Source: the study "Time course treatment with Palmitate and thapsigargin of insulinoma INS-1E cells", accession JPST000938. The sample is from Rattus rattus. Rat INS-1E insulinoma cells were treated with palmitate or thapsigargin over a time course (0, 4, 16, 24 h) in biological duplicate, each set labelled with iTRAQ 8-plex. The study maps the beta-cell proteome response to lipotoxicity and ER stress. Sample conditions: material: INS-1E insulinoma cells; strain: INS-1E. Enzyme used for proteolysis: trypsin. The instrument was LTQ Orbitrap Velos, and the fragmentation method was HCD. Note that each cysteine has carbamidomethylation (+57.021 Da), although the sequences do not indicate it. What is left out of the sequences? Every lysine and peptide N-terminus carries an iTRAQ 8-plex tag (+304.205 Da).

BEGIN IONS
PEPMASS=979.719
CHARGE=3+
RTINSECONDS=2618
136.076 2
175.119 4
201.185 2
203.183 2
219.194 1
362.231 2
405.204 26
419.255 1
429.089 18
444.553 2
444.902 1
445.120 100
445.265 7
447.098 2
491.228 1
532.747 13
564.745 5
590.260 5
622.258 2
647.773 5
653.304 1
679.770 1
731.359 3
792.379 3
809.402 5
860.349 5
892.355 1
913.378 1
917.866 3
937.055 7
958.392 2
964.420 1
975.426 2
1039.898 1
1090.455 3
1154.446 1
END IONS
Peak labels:
| m/z | ion |
|---|---|
| 175.12 | y1+ +R |
| 809.40 | y8+ |
| 405.20 | y8++ |
| 491.23 | y10++ +GD |
| 564.75 | y11++ +M[Oxidation] |
| 622.26 | y12++ +D |
| 679.77 | y13++ +D |
| 892.36 | y16++ +FYD |
| 362.23 | b1+ +G |
| 419.26 | b2+ +G |
| 1154.45 | b8+ |
| 792.38 | y8-NH3+ |
| 964.42 | y10-NH3+ |
| 532.75 | y11-CH4SO++ |
| 590.26 | y12-CH4SO++ |
| 647.77 | y13-CH4SO++ |
| 860.35 | y16-CH4SO++ |
| 731.36 | b5-CH4SO+ |
| 975.43 | b7-CH4SO+ |
| 1090.46 | b8-CH4SO+ |
| 958.39 | prec-CH4SO+++ |
| 136.08 | immonium Y |
Interpretation: GGM[Oxidation]NDEDDFYDDDM[Oxidation]GDGGGGSYRR, 0.90
Modified residues: oxidation on M3 and oxidation on M14
Calculated monoisotopic mass: 2936.1404 Da
Intensity explained: 39%
Neutral mass: 2936.135 Da
Residues the ladder does not order: M3-D8, F9-D11, G15-D16, G17-R23